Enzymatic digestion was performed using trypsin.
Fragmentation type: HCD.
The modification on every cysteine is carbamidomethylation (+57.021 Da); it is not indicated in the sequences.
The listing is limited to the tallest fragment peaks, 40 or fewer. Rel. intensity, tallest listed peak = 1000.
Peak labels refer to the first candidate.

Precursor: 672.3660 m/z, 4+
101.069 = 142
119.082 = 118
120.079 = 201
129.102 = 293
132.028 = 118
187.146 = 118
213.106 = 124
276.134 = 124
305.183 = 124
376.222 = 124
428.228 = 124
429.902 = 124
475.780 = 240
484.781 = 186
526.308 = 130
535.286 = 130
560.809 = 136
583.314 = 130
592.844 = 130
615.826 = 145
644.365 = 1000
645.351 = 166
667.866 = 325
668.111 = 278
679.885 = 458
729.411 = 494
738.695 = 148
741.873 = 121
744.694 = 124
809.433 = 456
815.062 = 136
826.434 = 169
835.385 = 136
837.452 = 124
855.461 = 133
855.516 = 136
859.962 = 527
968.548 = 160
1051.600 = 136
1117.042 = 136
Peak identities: 644.365 is y11++, 429.902 is y11+++, 679.885 is y12++, 729.411 is y13++, 809.433 is y14++, 859.962 is y15++, 855.461 is b9+, 968.548 is b10+, 484.781 is b10++, 837.452 is b9-H2O+, 475.780 is b10-H2O++, 1051.600 is b11-H2O+, 526.308 is b11-H2O++, 667.866 is parent-H2O++++, 668.111 is parent-NH3++++, 276.134 is int FQ, 120.079 is Imm-F
ID: VLRPGSSASLTCVAPLSGVDFQLRR
Chance of being right: 0.90
PTMs: only the fixed ones; Molecular formula: C116H196N36O35S; Theoretical neutral mass: 2685.4385 Da; Matched intensity: 61%; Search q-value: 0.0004; Order taken from the database: V1-S9, P15-R25